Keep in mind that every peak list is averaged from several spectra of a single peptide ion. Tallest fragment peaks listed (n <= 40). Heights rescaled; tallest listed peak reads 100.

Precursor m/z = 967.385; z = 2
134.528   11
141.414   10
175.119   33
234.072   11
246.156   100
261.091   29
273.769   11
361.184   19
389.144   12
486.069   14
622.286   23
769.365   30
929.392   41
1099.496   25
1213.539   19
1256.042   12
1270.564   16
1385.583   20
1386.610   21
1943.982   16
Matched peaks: y1 = 175.119; y2 = 246.156; internal ME = 261.091; y3 = 361.184; b4 = 389.144; y5 = 622.286; y6 = 769.365; y7 = 929.392; y9 = 1099.496; y10 = 1213.539; y11 = 1270.564; y12 = 1385.583
Assignment: GAMEC(cam)N(deam)GNGLC(cam)FNFDAR 99%
Modified residues: carbamidomethylation on C5, deamidation on N6 and carbamidomethylation on C11
Molecular formula: C78H116N24O28S3
Share of listed intensity explained: 77%
Backbone bonds with an ion: 11 of 16
Organism: Escherichia coli

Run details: Taxonomy: Escherichia coli. Note that fragmentation was by HCD.